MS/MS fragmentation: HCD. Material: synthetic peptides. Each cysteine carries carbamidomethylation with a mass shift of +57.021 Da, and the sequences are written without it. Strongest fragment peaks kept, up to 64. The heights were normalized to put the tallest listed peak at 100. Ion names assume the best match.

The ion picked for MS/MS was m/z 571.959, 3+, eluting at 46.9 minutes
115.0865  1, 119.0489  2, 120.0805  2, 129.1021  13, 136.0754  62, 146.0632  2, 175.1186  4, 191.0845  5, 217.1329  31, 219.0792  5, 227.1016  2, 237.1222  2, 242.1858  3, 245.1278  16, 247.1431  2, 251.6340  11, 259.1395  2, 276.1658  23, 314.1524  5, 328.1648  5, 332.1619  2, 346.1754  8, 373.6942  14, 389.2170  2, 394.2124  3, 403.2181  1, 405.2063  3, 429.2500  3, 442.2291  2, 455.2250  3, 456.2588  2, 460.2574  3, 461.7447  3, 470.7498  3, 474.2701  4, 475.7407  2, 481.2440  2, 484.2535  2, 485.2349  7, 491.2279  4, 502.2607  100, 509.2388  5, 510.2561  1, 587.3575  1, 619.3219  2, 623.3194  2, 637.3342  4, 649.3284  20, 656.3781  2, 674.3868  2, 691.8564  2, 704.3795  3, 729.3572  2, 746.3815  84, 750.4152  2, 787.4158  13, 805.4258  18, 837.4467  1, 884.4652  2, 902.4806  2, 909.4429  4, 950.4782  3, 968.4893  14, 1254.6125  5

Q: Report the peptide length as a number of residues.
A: The peptide has 14 residues.

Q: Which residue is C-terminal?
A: It is arginine (R).

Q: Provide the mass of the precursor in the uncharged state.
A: First m/z − 1.00728, then × 3: 1712.855 Da.

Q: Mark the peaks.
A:
y1 +R: 175.1186
y2 +T: 276.1658
y3 +E: 405.2063
y4 +P: 502.2607
y4(2+): 251.6340
y5 +F: 649.3284
y6 +P: 746.3815
y6(2+): 373.6942
y7 +Y: 909.4429
y7(2+): 455.2250
y10 +PFT: 1254.6125
y11(2+) +K: 691.8564
b2 +MS: 219.0792
b3 +L: 332.1619
b4 +K: 460.2574
b6 +PF: 704.3795
b7 +T: 805.4258
b7(2+): 403.2181
b8 +Y: 968.4893
y2-NH3: 259.1395
y4-H2O: 484.2535
y4-NH3: 485.2349
y6-NH3: 729.3572
b3-H2O: 314.1524
b7-H2O: 787.4158
b7-H2O(2+): 394.2124
b8-H2O: 950.4782
b8-H2O(2+): 475.7407
a2: 191.0845
internal PF-CO: 217.1329
internal PE: 227.1016
internal LK: 242.1858
internal PF: 245.1278
internal PFT-H2O: 328.1648
internal PFT: 346.1754
internal KPFT: 474.2701
internal PFTY: 509.2388
imm F: 120.0805
imm Y: 136.0754

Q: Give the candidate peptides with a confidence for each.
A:
* MSLKPFTYPFPETR [confident, 99%]

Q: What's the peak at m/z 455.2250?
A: m/z 455.2250 is identified as y7(2+), representing the last 7 residues (YPFPETR), charge 2+.

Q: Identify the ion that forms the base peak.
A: m/z 502.2607, ion y4, the last 4 residues (PETR), charge 1+.

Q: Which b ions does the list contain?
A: b2, b3, b4, b6, b7 and b8.

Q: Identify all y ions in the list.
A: y1, y2, y3, y4, y5, y6, y7, y10 and y11.